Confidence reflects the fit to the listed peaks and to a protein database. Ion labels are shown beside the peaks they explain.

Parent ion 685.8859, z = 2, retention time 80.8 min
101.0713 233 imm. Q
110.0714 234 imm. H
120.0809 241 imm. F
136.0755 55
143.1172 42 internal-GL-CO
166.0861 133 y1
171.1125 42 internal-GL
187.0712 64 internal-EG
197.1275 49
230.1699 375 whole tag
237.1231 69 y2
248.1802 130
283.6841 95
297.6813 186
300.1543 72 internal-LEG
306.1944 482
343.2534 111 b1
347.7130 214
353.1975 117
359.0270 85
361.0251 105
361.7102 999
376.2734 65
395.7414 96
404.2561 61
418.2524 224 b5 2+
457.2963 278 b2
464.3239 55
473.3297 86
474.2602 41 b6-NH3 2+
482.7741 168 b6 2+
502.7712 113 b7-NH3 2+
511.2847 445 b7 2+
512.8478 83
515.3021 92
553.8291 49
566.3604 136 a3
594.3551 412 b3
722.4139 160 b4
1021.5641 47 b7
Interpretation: [+229.1629]-LNHQLEGLAF (confidence 0.99)
Chemical formula: C60[13C]4H100N15[15N]O17 | Theoretical neutral mass: 1369.7557 Da | Precursor mass error: +1.1 ppm | Bonds covered: 9 of 9 | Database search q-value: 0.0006 | Protein: Apolipoprotein A-IV (APOA4, Q32PJ2) | Residues: 234-243 | Species: Bos taurus | Measured neutral mass: 1369.757 Da | Cleavage: one end was not made by the enzyme | Stretches of unproven order: none

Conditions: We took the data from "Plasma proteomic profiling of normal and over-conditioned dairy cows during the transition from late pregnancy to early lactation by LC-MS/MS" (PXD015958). The biological source of the sample is Bos taurus. Cleavage enzyme: trypsin. The mass spectrometer was Q Exactive Plus.